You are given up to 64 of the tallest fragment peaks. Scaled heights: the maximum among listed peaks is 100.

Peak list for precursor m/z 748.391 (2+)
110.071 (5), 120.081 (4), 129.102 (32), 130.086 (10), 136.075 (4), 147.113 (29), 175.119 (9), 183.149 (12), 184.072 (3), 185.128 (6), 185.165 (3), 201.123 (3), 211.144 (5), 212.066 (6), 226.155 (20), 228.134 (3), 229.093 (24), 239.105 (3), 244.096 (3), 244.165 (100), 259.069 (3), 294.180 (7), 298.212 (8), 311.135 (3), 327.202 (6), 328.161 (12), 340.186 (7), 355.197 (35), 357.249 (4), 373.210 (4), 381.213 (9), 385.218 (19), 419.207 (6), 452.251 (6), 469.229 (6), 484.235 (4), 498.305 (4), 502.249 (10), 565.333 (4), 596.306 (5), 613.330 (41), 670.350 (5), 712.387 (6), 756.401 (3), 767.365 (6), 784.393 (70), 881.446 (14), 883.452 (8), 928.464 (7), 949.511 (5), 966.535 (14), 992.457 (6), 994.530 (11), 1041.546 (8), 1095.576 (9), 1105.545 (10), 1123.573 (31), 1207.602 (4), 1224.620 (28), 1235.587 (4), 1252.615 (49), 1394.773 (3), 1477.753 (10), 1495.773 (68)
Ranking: {"RLDLN[Deamidated]GNPIEEPK": "high"}
Modifications: deamidation on N5 | Calculated monoisotopic mass: 1494.7678 Da | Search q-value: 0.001 | Observed mass: 1494.767 Da | Residues the ladder does not order: R1-D3
Matched peaks: {"y(1) +K": 147.113, "y(2) +P": 244.165, "y(3) +E": 373.210, "y(4) +E": 502.249, "y(6) +PI": 712.387, "y(8) +GN": 883.452, "b(3) +RLD": 385.218, "b(4) +L": 498.305, "b(5) +N[Deamidated]": 613.330, "b(6) +G": 670.350, "b(7) +N": 784.393, "b(8) +P": 881.446, "b(9) +I": 994.530, "b(10) +E": 1123.573, "b(11) +E": 1252.615, "y(1)-H2O": 129.102, "y(1)-NH3": 130.086, "y(2)-H2O": 226.155, "y(3)-H2O": 355.197, "y(4)-H2O": 484.235, "b(5)-NH3": 596.306, "b(7)-NH3": 767.365, "b(11)-NH3": 1235.587, "a(7)": 756.401, "a(9)": 966.535, "a(10)": 1095.576, "a(11)": 1224.620, "prec": 1495.773, "internal PI-CO": 183.149, "internal PI": 211.144, "internal PIE": 340.186, "internal PIEE": 469.229}

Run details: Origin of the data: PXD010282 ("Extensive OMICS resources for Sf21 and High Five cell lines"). Species in the dataset: Spodoptera frugiperda and Trichoplusia ni. Experimental condition: strain: Sf21; material: cells; extract: tryptic peptides, high pH reversed-phase prefractionated; method: MaxQuant Andromeda peak list, HCD FTMS. Proteins were proteolysed with trypsin. Fragment m/z values are singly charged equivalents where a charge could be assigned, and as recorded otherwise.